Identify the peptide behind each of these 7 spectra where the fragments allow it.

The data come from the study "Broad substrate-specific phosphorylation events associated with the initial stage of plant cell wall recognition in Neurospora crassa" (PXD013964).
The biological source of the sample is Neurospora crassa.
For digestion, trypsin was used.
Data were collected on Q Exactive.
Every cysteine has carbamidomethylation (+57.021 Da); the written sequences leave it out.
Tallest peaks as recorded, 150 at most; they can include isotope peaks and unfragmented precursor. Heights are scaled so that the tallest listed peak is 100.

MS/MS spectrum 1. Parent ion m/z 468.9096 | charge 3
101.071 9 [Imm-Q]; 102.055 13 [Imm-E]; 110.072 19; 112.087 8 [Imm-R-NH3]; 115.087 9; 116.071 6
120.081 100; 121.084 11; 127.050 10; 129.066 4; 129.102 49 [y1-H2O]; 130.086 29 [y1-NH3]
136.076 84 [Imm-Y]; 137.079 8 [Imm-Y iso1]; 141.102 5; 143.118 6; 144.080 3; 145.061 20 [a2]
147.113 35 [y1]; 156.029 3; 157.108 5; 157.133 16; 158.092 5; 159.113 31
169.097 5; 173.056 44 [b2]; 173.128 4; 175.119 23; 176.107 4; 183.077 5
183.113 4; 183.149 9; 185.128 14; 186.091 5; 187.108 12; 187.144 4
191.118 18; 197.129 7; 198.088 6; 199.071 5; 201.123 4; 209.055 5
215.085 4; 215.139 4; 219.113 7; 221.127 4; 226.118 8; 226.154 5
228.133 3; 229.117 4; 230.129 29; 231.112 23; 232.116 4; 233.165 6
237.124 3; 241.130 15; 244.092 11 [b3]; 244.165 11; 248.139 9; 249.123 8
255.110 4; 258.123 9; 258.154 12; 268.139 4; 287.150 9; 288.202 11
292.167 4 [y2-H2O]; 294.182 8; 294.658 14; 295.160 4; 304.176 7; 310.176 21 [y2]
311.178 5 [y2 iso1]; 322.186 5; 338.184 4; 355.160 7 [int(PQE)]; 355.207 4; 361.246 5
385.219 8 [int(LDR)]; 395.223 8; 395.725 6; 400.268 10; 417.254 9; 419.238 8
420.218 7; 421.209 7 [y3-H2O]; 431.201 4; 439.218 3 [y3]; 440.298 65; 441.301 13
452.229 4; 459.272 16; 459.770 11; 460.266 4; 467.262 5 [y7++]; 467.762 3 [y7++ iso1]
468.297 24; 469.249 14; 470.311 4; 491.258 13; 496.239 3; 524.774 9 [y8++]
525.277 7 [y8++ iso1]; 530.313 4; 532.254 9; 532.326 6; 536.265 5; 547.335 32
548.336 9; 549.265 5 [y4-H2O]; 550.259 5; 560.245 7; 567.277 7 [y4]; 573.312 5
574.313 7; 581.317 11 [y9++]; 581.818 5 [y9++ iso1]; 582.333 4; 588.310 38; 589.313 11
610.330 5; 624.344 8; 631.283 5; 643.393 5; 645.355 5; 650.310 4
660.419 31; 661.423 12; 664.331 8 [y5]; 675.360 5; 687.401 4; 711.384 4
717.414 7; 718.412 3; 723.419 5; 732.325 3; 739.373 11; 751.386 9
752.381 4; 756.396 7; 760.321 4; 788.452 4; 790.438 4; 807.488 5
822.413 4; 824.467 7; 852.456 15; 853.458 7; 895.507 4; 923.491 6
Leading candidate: DGALDRLPQEYK
Probability correct: 99%
Calculated monoisotopic mass: 1403.7045 Da
Mass error: +1.8 ppm
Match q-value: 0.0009
Protein: Ser/Thr protein phosphatase (NCU09861, V5IL20)
Position in protein: 579-590

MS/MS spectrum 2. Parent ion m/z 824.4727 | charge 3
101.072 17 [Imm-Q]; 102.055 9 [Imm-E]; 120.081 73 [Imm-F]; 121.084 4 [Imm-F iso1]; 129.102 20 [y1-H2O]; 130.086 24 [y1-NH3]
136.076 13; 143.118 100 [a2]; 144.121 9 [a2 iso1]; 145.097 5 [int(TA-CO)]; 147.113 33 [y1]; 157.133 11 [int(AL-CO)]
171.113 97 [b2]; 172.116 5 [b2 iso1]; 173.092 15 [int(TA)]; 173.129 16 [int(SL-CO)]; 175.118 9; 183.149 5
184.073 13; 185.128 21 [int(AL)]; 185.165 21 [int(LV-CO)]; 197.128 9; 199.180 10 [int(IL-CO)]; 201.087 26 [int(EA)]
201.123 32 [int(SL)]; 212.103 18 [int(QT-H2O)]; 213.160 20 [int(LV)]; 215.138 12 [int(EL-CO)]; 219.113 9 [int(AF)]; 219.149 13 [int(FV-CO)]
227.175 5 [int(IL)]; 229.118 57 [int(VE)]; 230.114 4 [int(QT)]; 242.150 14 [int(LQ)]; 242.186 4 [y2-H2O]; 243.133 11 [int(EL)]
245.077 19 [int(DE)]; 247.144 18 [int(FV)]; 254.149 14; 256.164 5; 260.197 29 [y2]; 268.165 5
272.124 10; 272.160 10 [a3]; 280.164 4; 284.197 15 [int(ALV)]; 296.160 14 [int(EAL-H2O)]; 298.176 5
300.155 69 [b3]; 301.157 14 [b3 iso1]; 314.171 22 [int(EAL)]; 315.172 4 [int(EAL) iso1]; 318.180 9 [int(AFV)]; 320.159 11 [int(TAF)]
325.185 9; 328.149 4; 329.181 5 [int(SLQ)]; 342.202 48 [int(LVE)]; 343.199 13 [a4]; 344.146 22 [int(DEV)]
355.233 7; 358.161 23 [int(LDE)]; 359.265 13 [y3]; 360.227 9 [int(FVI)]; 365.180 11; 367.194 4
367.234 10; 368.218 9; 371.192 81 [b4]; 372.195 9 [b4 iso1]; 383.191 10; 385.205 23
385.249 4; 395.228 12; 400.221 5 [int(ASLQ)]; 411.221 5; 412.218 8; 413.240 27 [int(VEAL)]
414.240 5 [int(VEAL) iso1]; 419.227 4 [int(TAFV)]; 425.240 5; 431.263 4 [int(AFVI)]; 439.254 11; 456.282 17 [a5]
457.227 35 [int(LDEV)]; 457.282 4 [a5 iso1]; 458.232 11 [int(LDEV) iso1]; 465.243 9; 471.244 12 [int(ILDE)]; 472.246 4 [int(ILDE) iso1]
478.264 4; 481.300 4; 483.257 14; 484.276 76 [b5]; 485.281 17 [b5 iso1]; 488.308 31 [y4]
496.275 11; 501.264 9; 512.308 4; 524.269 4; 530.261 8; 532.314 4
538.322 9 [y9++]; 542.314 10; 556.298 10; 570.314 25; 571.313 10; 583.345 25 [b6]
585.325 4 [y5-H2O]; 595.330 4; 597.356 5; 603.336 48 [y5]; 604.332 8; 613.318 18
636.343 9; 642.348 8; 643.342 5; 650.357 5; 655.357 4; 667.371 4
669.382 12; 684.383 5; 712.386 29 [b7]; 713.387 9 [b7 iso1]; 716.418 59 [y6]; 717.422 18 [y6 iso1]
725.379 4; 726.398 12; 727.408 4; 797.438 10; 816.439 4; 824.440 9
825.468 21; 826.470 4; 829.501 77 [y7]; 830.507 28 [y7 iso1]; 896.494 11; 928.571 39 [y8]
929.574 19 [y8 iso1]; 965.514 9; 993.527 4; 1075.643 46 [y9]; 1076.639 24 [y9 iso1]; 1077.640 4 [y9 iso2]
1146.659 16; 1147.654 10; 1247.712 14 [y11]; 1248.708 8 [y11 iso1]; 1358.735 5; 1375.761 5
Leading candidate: AVEALVELASLQTAFVILDEVIK
Probability correct: 99%
Calculated monoisotopic mass: 2470.3934 Da
Mass error: +1.1 ppm
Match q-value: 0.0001
Protein: V-type proton ATPase subunit D (vma-8, O59941)
Position in protein: 144-166

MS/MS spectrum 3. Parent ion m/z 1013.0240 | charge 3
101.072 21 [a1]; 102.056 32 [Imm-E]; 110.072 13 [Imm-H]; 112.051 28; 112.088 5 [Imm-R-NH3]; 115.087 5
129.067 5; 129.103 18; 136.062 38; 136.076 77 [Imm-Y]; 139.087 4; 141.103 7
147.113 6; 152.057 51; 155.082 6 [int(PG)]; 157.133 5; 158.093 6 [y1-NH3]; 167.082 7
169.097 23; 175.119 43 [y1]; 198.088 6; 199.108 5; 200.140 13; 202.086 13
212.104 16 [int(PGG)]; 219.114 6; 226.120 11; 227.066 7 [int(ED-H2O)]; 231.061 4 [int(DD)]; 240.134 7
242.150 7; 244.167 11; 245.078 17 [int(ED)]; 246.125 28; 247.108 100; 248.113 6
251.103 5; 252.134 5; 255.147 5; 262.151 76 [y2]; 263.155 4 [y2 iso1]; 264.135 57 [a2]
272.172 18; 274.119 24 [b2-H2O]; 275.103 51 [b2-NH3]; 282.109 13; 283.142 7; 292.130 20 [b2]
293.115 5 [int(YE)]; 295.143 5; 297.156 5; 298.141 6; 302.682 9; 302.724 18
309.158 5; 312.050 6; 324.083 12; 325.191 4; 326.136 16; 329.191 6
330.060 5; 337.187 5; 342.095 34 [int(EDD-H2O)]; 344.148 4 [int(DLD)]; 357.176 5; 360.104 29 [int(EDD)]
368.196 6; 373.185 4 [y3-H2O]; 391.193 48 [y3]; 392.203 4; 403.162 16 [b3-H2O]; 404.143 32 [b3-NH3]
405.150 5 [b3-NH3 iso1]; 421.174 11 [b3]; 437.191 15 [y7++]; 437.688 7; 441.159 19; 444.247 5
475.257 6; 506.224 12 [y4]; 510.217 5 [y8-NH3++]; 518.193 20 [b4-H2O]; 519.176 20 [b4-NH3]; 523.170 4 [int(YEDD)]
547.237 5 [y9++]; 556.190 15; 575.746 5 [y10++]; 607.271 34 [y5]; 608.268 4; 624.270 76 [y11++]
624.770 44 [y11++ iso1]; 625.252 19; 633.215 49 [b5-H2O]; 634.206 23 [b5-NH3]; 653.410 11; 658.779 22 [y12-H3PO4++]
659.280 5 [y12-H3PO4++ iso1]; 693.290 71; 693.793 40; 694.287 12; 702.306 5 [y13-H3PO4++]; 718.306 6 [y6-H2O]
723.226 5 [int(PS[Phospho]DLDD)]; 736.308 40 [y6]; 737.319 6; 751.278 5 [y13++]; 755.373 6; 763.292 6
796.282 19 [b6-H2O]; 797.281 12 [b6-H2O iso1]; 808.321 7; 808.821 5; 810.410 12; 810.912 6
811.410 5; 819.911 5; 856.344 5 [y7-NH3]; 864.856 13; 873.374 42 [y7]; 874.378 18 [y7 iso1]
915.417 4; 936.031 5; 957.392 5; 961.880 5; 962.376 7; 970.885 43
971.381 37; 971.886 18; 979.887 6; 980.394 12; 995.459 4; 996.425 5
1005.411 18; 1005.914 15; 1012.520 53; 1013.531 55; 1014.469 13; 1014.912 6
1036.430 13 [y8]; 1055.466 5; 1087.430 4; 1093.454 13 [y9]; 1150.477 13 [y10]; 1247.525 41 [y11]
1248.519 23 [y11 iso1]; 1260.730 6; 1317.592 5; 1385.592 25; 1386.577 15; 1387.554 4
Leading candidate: QYEDDYPS[Phospho]DLDDSS[Phospho]PGGYHETDESR
Probability correct: 80%
Alternatives: QYEDDYPSDLDDS[Phospho]S[Phospho]PGGYHETDESR - 15%
These differ only in where the modification sits.
Protein: SH3 domain-containing protein (NCU03113, Q7SFY1)
Position in protein: 263-287

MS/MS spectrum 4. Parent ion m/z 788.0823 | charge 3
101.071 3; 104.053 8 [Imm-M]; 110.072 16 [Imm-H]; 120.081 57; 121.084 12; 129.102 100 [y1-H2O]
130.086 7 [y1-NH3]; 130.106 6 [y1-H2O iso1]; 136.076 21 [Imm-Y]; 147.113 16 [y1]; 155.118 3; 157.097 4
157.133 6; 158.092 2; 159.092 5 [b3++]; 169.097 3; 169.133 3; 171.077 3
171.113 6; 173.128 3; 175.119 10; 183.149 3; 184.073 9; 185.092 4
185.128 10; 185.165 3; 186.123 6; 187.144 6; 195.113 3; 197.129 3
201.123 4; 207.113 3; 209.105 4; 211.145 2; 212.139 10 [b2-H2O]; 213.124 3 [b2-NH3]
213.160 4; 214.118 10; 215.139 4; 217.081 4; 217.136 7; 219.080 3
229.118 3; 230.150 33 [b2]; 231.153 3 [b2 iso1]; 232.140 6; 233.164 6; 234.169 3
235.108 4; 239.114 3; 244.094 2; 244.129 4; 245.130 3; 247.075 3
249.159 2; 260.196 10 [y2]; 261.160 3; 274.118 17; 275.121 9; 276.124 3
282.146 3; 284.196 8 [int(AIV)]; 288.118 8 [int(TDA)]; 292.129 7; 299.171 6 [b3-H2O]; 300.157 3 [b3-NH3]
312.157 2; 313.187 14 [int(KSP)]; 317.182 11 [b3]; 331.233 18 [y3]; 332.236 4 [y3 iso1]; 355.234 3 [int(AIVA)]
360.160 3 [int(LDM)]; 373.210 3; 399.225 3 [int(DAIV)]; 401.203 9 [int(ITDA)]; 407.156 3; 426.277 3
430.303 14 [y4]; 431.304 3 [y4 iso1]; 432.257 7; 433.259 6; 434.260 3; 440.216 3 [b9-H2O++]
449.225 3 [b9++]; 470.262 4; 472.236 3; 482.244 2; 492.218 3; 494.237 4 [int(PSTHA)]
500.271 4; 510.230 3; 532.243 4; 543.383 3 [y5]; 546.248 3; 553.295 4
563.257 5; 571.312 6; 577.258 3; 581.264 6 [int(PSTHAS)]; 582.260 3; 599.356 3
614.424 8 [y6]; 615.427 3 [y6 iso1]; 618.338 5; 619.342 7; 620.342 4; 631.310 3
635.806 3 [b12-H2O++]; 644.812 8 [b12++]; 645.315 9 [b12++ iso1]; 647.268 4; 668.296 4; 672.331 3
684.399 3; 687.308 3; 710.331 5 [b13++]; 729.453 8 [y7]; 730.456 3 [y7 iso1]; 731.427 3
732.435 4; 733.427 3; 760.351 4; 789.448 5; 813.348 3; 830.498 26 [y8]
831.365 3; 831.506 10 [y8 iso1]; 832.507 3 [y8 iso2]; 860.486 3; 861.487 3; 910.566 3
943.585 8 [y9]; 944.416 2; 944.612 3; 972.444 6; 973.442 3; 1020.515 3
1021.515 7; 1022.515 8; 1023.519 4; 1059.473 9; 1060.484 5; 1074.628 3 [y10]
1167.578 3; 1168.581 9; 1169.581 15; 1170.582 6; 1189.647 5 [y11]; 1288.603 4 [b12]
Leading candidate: TKSPSTHASYLDMITDAIVALK
Probability correct: 99%
Calculated monoisotopic mass: 2361.2250 Da
Mass error: +0.0 ppm
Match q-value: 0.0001
Protein: Histone H1 (hH1, Q8J0U2)
Position in protein: 31-52

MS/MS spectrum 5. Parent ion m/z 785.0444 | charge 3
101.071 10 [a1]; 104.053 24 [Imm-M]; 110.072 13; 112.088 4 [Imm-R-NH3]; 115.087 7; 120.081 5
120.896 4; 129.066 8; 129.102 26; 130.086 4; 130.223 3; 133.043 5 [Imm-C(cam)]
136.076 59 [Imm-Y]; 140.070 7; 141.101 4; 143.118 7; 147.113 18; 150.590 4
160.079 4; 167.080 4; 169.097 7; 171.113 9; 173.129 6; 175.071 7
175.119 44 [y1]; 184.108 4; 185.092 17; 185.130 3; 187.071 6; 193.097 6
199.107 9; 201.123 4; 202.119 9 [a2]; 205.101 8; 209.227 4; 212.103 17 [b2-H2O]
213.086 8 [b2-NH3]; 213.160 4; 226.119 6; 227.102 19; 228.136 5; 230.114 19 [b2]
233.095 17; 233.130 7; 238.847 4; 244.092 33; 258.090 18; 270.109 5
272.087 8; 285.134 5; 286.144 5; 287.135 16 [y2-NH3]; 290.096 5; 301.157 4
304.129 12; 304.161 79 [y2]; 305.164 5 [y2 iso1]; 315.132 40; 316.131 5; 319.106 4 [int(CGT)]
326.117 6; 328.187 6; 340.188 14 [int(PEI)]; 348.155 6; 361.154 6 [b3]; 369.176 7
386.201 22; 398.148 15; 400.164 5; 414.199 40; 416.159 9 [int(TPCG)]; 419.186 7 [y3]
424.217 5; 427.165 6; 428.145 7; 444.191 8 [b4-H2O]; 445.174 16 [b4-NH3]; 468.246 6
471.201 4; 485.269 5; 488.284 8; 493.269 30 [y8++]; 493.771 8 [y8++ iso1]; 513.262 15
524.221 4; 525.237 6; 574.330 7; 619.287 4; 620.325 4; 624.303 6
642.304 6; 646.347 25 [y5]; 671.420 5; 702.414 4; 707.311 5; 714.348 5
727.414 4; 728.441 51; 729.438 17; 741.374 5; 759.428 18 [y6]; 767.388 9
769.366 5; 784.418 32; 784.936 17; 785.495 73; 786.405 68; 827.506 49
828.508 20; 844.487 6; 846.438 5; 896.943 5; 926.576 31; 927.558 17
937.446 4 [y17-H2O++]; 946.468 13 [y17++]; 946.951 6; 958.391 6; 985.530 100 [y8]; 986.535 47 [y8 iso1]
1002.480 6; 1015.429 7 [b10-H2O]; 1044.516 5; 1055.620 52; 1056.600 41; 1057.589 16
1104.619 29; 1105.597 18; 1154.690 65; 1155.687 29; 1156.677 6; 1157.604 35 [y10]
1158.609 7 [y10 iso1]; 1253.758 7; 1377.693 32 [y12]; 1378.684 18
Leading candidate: QTMTPCGTVGYTAPEIVKDER
Probability correct: 99%
Calculated monoisotopic mass: 2352.1090 Da
Mass error: +1.0 ppm
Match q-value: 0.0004
Protein: Serine/threonine-protein kinase (camk-4, V5IPS5)
Position in protein: 340-360

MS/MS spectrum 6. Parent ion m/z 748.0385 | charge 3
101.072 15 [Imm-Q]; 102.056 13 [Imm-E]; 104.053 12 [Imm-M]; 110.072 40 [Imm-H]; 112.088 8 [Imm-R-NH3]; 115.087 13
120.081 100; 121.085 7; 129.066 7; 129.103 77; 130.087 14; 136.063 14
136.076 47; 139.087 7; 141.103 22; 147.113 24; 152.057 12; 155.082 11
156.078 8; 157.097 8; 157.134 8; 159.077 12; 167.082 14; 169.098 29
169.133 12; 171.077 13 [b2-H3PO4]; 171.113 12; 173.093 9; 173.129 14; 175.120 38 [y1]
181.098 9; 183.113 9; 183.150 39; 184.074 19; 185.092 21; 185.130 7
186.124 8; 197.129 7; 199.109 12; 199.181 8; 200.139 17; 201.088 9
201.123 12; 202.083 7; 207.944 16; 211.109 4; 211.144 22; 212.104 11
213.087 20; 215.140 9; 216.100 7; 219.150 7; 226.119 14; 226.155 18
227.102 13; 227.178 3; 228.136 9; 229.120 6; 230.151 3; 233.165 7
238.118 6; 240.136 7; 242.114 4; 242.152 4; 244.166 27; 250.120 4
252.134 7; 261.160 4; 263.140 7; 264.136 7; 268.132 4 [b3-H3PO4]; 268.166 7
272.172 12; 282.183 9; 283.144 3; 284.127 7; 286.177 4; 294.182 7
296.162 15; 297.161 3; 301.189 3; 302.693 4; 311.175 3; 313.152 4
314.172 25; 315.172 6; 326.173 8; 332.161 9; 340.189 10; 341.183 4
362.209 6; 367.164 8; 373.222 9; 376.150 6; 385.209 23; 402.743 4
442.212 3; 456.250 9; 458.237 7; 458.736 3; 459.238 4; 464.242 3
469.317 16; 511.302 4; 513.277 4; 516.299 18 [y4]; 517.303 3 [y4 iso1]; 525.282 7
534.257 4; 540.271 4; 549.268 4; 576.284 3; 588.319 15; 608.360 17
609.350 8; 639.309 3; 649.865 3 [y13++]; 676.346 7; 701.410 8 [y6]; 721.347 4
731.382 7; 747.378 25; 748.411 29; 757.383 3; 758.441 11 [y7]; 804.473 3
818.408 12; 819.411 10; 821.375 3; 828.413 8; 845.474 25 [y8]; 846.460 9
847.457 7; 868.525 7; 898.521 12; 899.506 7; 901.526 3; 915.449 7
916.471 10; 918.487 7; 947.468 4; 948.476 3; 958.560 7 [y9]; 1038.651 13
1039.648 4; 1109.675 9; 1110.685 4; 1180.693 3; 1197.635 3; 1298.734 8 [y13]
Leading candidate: ST[Phospho]PIQEHAPATALSGGKPMLR
Probability correct: 65%
Alternatives: S[Phospho]TPIQEHAPATALSGGKPMLR - 25%
These differ only in where the modification sits.
Protein: Glucan 1, 4-alpha-glucosidase (NCU01509, F5HD64)
Position in protein: 61-81

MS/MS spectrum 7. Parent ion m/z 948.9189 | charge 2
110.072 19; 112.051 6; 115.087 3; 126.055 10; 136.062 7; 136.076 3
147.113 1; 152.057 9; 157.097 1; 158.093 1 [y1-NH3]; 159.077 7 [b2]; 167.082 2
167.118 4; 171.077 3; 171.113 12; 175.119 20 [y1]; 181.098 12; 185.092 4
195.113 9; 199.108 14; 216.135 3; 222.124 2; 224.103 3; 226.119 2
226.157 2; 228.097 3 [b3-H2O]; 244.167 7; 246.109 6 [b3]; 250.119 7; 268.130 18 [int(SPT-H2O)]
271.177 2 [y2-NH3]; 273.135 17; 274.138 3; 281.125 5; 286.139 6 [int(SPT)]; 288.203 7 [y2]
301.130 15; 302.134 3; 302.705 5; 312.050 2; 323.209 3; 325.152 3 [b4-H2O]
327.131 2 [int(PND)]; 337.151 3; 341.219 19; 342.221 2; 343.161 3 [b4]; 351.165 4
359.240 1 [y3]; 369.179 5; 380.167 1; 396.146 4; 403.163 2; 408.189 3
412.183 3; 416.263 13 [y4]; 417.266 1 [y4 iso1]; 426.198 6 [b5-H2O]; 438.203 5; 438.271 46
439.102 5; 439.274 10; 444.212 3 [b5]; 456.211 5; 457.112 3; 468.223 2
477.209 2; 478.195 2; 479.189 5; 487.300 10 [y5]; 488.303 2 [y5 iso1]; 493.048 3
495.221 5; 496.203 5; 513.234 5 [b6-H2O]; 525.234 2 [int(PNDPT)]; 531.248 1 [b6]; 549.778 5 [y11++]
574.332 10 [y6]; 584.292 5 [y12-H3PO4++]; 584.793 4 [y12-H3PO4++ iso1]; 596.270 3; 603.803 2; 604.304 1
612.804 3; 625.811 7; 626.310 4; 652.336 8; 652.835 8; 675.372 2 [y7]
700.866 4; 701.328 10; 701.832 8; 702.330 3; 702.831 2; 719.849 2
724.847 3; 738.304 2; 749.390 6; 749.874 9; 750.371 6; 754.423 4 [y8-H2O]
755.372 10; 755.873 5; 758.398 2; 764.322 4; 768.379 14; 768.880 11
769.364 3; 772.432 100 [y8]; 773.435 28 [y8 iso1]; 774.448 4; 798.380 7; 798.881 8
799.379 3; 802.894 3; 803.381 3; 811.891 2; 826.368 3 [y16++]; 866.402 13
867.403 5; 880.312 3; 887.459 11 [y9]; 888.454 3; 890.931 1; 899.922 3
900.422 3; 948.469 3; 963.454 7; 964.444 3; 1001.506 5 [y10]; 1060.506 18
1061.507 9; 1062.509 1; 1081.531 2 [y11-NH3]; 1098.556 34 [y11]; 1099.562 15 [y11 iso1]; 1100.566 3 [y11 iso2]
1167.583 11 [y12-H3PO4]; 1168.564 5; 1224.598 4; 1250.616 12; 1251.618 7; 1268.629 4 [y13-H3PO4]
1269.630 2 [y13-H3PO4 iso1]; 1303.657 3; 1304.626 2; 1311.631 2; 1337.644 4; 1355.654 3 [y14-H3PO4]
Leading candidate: TGSPTSTS[Phospho]PNDPTSAGAIR
Probability correct: 95%
Calculated monoisotopic mass: 1895.8262 Da
Mass error: -1.6 ppm
Protein: RNA binding protein Jsn1 (NCU06199, Q7SBC4)
Position in protein: 25-43